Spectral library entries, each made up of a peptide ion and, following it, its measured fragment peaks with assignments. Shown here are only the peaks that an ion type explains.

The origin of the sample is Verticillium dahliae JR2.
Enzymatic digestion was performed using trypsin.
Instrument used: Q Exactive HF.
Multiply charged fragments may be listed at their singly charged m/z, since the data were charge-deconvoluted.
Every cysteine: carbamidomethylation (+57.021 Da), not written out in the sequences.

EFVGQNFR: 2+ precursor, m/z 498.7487
pic 72.081 intensité 607 [imm. V]
pic 84.045 intensité 30 [imm. E-H2O]
pic 101.071 intensité 65 [imm. Q]
pic 102.056 intensité 66 [a1]
pic 120.081 intensité 259 [imm. F]
pic 129.103 intensité 80 [internal VG-CO]
pic 157.098 intensité 21 [internal VG]
pic 175.119 intensité 219 [y1]
pic 186.089 intensité 65 [internal GQ]
pic 249.124 intensité 537 [a2]
pic 259.109 intensité 119 [b2-H2O]
pic 277.118 intensité 198 [b2]
pic 322.187 intensité 75 [y2]
pic 358.176 intensité 52 [b3-H2O]
pic 419.204 intensité 47 [y3-NH3]
pic 436.229 intensité 189 [y3]
pic 564.287 intensité 100 [y4]
pic 604.283 intensité 147 [y5-NH3]
pic 621.311 intensité 999 [y5]
pic 703.352 intensité 15 [y6-NH3]
pic 720.377 intensité 395 [y6]
Conf.: confident

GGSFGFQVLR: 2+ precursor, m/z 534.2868
pic 86.097 intensité 712 [imm. L/I]
pic 120.081 intensité 928 [imm. F]
pic 175.119 intensité 319 [y1]
pic 184.072 intensité 45 [b3-H2O]
pic 202.083 intensité 130 [b3]
pic 288.203 intensité 258 [y2]
pic 333.157 intensité 53 [internal GFQ]
pic 387.271 intensité 61 [y3]
pic 515.330 intensité 216 [y4]
pic 662.402 intensité 239 [y5]
pic 719.420 intensité 999 [y6]
pic 866.485 intensité 104 [y7]
Conf.: confident

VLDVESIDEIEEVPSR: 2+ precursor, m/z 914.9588
pic 175.119 intensité 91 [y1]
pic 185.165 intensité 277 [a2]
pic 187.108 intensité 169 [internal DV-CO]
pic 201.123 intensité 47 [internal SI]
pic 213.160 intensité 212 [b2]
pic 215.103 intensité 96 [internal DV]
pic 229.119 intensité 144 [internal LD]
pic 298.140 intensité 47 [internal VES-H2O]
pic 316.152 intensité 29 [internal VES]
pic 328.187 intensité 784 [b3]
pic 341.192 intensité 35 [y3-H2O]
pic 342.174 intensité 61 [y3-NH3]
pic 344.146 intensité 122 [internal DVE]
pic 358.161 intensité 34 [internal IDE]
pic 359.204 intensité 999 [y3]
pic 399.262 intensité 149 [a4]
pic 427.258 intensité 77 [b4]
pic 445.190 intensité 33 [internal ESID]
pic 457.230 intensité 127 [internal LDVE]
pic 458.276 intensité 304 [y4]
pic 587.316 intensité 175 [y5]
pic 625.320 intensité 97 [b6-H2O]
pic 643.332 intensité 53 [b6]
pic 716.359 intensité 337 [y6]
pic 738.407 intensité 41 [b7-H2O]
pic 829.444 intensité 205 [y7]
pic 958.484 intensité 270 [y8]
pic 1055.505 intensité 32 [y9-H2O]
pic 1073.511 intensité 795 [y9]
pic 1186.594 intensité 315 [y10]
pic 1273.626 intensité 763 [y11]
pic 1384.654 intensité 126 [y12-H2O]
pic 1402.669 intensité 605 [y12]
pic 1501.739 intensité 123 [y13]
pic 1616.764 intensité 259 [y14]
Conf.: confident

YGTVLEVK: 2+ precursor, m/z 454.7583
pic 72.081 intensité 94 [imm. V]
pic 74.060 intensité 18 [imm. T]
pic 84.045 intensité 24 [imm. E-H2O]
pic 84.081 intensité 192 [imm. K-NH3]
pic 86.097 intensité 187 [imm. L/I]
pic 102.055 intensité 20 [imm. E]
pic 129.102 intensité 188 [y1-H2O]
pic 130.086 intensité 51 [y1-NH3]
pic 136.076 intensité 999 [imm. Y]
pic 147.113 intensité 104 [y1]
pic 173.128 intensité 64 [internal TV-CO]
pic 183.112 intensité 14 [internal TV-H2O]
pic 193.098 intensité 112 [a2]
pic 201.123 intensité 53 [internal TV]
pic 213.159 intensité 20 [internal VL]
pic 215.138 intensité 20 [internal LE-CO]
pic 221.093 intensité 116 [b2]
pic 243.134 intensité 18 [internal LE]
pic 246.182 intensité 169 [y2]
pic 258.146 intensité 20 [internal GTV]
pic 342.202 intensité 30 [internal VLE]
pic 357.210 intensité 26 [y3-H2O]
pic 364.220 intensité 29 [y7-H2O^2+]
pic 375.218 intensité 18 [y3]
pic 445.752 intensité 14 [p-H2O^2+]
pic 488.311 intensité 134 [y4]
pic 587.379 intensité 25 [y5]
pic 688.419 intensité 90 [y6]
pic 727.431 intensité 56 [y7-H2O]
pic 745.443 intensité 169 [y7]
Conf.: confident

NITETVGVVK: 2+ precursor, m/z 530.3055
pic 84.081 intensité 22 [imm. K-NH3]
pic 86.097 intensité 246 [imm. L/I]
pic 129.103 intensité 65 [y1-H2O]
pic 147.113 intensité 79 [y1]
pic 200.139 intensité 999 [a2]
pic 215.141 intensité 16 [internal IT]
pic 228.134 intensité 141 [b2]
pic 246.181 intensité 33 [y2]
pic 258.144 intensité 15 [internal TVG]
pic 311.171 intensité 17 [b3-H2O]
pic 332.146 intensité 17 [internal TET]
pic 345.250 intensité 19 [y3]
pic 357.214 intensité 22 [y7-H2O^2+]
pic 402.271 intensité 98 [y4]
pic 501.341 intensité 24 [y5]
pic 602.385 intensité 74 [y6]
pic 731.428 intensité 71 [y7]
pic 832.481 intensité 506 [y8]
Conf.: confident

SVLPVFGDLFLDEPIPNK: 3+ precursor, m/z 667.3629
pic 147.113 intensité 27 [y1]
pic 159.113 intensité 348 [a2]
pic 169.134 intensité 168 [internal PV-CO]
pic 183.150 intensité 80 [internal LP-CO]
pic 184.108 intensité 15 [internal PN-CO]
pic 187.108 intensité 312 [b2]
pic 197.129 intensité 117 [internal PV]
pic 201.123 intensité 26 [internal DL-CO]
pic 211.143 intensité 44 [internal LP]
pic 212.103 intensité 144 [internal PN]
pic 229.119 intensité 52 [internal DL]
pic 244.129 intensité 13 [y2-NH3]
pic 245.077 intensité 56 [internal DE]
pic 261.156 intensité 122 [y2]
pic 284.674 intensité 15 [y5^2+]
pic 300.193 intensité 56 [b3]
pic 310.211 intensité 15 [internal VLP]
pic 320.122 intensité 36 [internal FGD]
pic 340.197 intensité 56 [y6-H2O^2+]
pic 341.181 intensité 102 [y3-NH3]
pic 342.127 intensité 39 [internal DEP]
pic 344.196 intensité 46 [internal PVF]
pic 358.208 intensité 999 [y3]
pic 376.186 intensité 16 [internal DLF]
pic 433.206 intensité 27 [internal FGDL]
pic 455.216 intensité 16 [internal LDEP]
pic 471.291 intensité 14 [y4]
pic 496.312 intensité 29 [b5]
pic 516.245 intensité 210 [internal PVFGD]
pic 568.347 intensité 263 [y5]
pic 629.329 intensité 106 [internal PVFGDL]
pic 679.375 intensité 66 [y6-H2O]
pic 697.383 intensité 55 [y6]
pic 797.428 intensité 12 [b8-H2O]
pic 812.417 intensité 209 [y7]
pic 815.420 intensité 30 [b8]
pic 925.498 intensité 119 [y8]
pic 928.511 intensité 34 [b9]
pic 1072.567 intensité 54 [y9]
pic 1504.779 intensité 12 [y13]
Conf.: confident